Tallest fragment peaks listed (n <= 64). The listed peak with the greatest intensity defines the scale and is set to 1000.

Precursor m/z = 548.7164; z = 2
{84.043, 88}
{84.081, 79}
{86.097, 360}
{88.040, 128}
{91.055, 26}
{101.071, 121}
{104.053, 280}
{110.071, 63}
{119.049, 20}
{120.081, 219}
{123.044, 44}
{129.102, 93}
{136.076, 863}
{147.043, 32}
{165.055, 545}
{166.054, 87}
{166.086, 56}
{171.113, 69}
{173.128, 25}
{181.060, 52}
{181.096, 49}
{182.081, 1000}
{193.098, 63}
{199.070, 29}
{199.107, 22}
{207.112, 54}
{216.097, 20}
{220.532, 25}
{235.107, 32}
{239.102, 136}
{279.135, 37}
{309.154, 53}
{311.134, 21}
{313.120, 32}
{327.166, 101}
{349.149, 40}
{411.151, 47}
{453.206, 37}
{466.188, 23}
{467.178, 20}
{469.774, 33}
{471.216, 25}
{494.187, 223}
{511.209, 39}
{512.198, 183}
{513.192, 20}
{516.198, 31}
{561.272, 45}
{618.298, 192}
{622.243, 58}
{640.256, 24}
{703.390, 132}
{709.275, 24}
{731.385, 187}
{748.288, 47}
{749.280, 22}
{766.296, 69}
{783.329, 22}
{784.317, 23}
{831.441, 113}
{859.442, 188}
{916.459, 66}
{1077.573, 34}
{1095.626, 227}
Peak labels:
a1: 84.043
imm D: 88.040
imm Q: 101.071
imm M: 104.053
imm Y: 136.076
internal PT-CO: 171.113
b2-H2O: 181.060
internal PT-H2O: 181.096
y1: 182.081
b2: 199.070
internal PT: 199.107
internal QS: 216.097
internal PTQ-H2O: 309.154
y2: 313.120
internal PTQ: 327.166
b4: 411.151
internal PTQSG: 471.216
b5-H2O: 494.187
b5: 512.198
b6-H2O: 622.243
b6: 640.256
b7-H2O: 709.275
b8-H2O: 766.296
y7: 783.329
b8: 784.317
Match: [Gln->pyro-Glu]-QSDPTQSGMY - 0.99
Modified residues: cyclisation to pyroglutamate on the N-terminus | Elemental formula: C45H65N11O19S | Theoretical neutral mass: 1095.4179 Da | Share of listed intensity explained: 51% | Source protein: HMG box-containing protein 1 (HBP1, O60381) | Protein positions: 66-75 | Species: Homo sapiens | Measured neutral mass: 1095.418 Da | Residues the ladder does not order: Q1-S2, S7-G8

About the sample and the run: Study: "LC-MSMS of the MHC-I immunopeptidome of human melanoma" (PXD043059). Biological source: Homo sapiens. The sample: extract: MHC class I immunoprecipitated peptides. No protease step here; the peptides were measured undigested. Instrument | orbitrap.